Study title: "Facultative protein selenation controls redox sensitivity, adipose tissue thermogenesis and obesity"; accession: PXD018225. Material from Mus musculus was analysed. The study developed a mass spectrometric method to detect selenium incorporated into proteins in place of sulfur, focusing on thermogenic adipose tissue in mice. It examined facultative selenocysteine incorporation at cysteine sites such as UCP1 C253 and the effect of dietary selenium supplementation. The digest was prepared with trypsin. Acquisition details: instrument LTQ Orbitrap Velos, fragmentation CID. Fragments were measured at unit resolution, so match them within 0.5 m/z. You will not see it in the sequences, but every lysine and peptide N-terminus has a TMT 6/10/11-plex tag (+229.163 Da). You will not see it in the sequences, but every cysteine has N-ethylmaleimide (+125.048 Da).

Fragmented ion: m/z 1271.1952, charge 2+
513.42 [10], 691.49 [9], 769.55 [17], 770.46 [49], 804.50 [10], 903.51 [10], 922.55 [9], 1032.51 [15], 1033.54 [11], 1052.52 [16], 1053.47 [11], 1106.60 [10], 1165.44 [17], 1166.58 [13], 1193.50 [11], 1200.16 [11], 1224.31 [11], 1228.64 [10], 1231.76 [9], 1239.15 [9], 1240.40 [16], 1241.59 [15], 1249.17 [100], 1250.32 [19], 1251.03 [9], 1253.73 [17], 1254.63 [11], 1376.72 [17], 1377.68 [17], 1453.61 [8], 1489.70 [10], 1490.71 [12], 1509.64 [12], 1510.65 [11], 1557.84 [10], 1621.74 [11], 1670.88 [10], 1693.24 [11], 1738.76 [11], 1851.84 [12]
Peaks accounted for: 513.42 b3 | 691.49 y3 | 804.50 y4 | 903.51 y5 | 1032.51 y6 | 1033.54 y6 13C | 1052.52 b8 | 1053.47 b8 13C | 1165.44 b9 | 1166.58 b9 13C | 1376.72 y9 or b11-H2O | 1377.68 b11-NH3 | 1489.70 y10 | 1490.71 y10 13C | 1509.64 b12 | 1510.65 b12 13C | 1621.74 b13-NH3
Call: AVIGSTYMLTQDEVLWEK
Match confidence: good
Modified residues: only the fixed ones; Chemical formula: C110[13C]8H187N23[15N]2O34S; Monoisotopic mass: 2540.3602 Da; Cleavages seen: 7 of 17; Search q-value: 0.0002; From protein: Major vault protein (Mvp, Q9EQK5); Protein positions: 400-417; Observed mass: 2540.376 Da; Residues whose order the peaks leave open: A1-I3, G4-M8, T10-D12, W16-K18